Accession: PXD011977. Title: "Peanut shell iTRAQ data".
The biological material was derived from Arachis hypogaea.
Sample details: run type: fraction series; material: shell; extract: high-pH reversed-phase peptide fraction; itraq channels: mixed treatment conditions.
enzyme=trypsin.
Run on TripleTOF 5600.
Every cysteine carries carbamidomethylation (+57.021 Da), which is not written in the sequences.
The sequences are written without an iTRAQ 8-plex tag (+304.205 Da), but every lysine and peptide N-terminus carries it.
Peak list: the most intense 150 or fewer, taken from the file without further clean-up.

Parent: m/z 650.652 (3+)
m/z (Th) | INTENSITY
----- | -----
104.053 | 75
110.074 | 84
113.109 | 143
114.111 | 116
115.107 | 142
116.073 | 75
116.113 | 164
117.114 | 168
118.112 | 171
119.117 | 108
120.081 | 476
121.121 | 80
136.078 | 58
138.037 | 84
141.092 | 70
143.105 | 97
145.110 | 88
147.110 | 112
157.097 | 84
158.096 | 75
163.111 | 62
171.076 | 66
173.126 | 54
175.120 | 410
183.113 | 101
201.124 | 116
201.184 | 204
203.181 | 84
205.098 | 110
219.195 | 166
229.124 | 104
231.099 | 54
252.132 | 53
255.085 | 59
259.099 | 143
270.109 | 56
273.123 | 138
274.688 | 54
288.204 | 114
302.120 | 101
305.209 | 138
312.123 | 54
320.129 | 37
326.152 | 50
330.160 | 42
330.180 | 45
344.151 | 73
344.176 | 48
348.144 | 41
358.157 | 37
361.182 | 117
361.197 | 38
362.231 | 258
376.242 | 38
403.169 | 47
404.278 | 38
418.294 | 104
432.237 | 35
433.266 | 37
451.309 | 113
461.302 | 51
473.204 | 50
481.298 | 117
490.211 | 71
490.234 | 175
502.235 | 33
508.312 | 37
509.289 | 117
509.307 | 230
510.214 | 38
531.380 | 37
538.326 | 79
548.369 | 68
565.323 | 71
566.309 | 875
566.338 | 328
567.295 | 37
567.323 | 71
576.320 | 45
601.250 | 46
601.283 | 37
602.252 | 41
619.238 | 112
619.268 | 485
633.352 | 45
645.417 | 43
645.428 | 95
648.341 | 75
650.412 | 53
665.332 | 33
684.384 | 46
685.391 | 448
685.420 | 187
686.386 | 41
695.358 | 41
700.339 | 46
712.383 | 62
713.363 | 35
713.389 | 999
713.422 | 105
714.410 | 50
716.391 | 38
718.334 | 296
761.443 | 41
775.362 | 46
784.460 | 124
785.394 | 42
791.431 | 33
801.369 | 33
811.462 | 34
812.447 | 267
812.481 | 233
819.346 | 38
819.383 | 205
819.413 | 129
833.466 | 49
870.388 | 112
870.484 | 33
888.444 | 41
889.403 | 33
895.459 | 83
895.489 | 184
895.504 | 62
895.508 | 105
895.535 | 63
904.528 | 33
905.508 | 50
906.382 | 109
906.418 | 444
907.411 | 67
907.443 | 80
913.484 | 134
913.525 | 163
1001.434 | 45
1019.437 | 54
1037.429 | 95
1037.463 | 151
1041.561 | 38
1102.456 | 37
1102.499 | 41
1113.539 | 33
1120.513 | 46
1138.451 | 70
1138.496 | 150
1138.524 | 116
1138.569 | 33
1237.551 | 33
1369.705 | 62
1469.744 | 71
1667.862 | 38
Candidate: GFGFVTMSTVEEADR
Estimated confidence: 99%
Intensity explained: 41%
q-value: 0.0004
Protein: RRM domain-containing protein (Ahy_B01g054087, A0A445AT93)
Position in protein: 179-193
Neutral mass: 1948.934 Da
Order not fixed by the main ion series: G3-F4, A13-D14
Assigned peaks: Imm-M 104.053, reporter ion 113.109, reporter ion 114.111, reporter ion 115.107, reporter ion 116.113, reporter ion 117.114, reporter ion 118.112, reporter ion 119.117, reporter ion 121.121, y1-NH3 158.096, y1 175.120, y2-NH3 273.123, internal-TMS 320.129, y3-NH3 344.151, internal-VEE 358.157, y3 361.182, b1 362.231, y4-NH3 473.204, a2 481.298, y4 490.234, b2 509.307, a3 538.326, y5-H2O 601.250, y5 619.268, y6-H2O 700.339, b4 713.389, y6 718.334, a5 784.460, y7-H2O 801.369, b5 812.447, y7 819.383, y8-NH3 889.403, b6-H2O 895.504, y8 906.418, b6 913.525, y9-H2O 1019.437, y9 1037.463, y10-H2O 1120.513, y10 1138.496, y11 1237.551